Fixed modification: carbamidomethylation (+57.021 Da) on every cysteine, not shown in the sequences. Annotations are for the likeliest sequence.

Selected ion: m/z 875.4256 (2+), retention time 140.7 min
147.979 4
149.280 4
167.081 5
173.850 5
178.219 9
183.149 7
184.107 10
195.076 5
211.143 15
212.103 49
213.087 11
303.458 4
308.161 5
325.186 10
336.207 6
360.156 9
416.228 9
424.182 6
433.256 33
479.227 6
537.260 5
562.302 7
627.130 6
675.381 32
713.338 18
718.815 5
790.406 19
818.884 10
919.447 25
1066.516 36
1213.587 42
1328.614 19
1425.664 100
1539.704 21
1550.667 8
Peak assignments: [(183.149, "a2"), (184.107, "internal PN-CO"), (211.143, "b2"), (212.103, "internal PN"), (213.087, "internal PD"), (308.161, "b3-NH3"), (325.186, "b3"), (360.156, "internal PDF"), (416.228, "y3-NH3"), (424.182, "internal FFE"), (433.256, "y3"), (537.260, "b5"), (562.302, "y4"), (675.381, "y5"), (713.338, "y11²⁺"), (790.406, "y6"), (818.884, "y13²⁺"), (919.447, "y7"), (1066.516, "y8"), (1213.587, "y9"), (1328.614, "y10"), (1425.664, "y11"), (1539.704, "y12")]
Peptide call: IPNPDFFEDLEPFR[Methyl]
Assignment confidence: 85%
Also possible: none close
Mass error: -2.5 ppm
Explained intensity: 88%
Bonds covered: 11 of 13
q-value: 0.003
From protein: Calnexin (CANX, P27824)
Precursor neutral mass: 1748.837 Da
Order not fixed by the main ion series: P12-R14

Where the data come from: Source organism: Homo sapiens. The digestion used trypsin. Mass spectrometer used: Orbitrap Fusion Lumos.